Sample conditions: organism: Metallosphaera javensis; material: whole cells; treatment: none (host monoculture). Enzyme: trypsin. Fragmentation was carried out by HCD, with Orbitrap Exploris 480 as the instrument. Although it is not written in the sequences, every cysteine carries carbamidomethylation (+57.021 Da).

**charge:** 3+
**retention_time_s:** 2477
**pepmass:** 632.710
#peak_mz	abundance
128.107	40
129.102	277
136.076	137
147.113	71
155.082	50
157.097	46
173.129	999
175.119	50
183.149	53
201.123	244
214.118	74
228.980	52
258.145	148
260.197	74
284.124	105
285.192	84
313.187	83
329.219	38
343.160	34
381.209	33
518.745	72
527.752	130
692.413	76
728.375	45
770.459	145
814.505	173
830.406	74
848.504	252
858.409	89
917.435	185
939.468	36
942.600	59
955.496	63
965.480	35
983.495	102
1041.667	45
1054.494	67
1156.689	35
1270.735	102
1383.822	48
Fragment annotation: {"y1+ +K": 147.113, "y2+ +I": 260.197, "y7+": 814.505, "y8+ +K": 942.600, "y9+ +V": 1041.667, "y10+ +D": 1156.689, "y11+ +N": 1270.735, "y12+ +I": 1383.822, "y12++": 692.413, "y14++ +GV": 770.459, "y16++ +GV": 848.504, "b2+ +TV": 201.123, "b3+ +G": 258.145, "y1-H2O+": 129.102, "a2+": 173.129, "internal VG": 157.097, "internal GVG": 214.118, "internal KPS": 313.187, "internal SKI": 329.219, "internal IND": 343.160}
Best match: TVGVGVINDVKPSKIEIK
Confidence in the match: high, 99%
Lower-ranked matches: none in contention
Mods: none
Molecular formula: C85H150N22O26
Intensity explained: 67%
Bond coverage: 11 of 17
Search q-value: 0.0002
Stretches of unproven order: T1-V2, G5-V6, P12-E16